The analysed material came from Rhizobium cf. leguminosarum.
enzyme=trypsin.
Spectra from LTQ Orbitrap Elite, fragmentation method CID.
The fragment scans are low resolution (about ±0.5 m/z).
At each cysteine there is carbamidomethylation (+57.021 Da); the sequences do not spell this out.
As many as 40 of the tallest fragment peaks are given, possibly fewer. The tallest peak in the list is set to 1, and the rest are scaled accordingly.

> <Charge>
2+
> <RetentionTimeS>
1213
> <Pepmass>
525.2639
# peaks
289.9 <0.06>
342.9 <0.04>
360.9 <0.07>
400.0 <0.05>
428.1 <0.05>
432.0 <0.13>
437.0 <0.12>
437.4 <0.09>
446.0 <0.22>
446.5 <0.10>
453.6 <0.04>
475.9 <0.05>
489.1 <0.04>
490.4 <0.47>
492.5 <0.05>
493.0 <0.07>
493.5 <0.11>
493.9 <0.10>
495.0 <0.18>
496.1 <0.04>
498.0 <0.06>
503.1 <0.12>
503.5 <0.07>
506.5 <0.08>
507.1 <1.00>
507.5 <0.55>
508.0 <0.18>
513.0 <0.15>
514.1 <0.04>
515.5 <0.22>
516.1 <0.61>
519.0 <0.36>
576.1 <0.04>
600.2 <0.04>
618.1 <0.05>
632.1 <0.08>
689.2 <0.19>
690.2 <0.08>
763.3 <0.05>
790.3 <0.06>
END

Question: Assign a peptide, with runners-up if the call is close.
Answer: GTTTGISAADR, probability 0.99

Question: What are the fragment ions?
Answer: {"y2": 289.9, "b5-H2O": 400.0, "y4": 432.0, "y9-H2O^2": 437.0, "y9^2": 446.0, "a6": 503.1, "b6-H2O": 513.0, "b6-H2O M+1": 514.1, "parent-H2O^2": 516.1, "y5": 519.0, "b7-H2O": 600.2, "b7": 618.1, "y6": 632.1, "y7 or b8": 689.2, "y8": 790.3}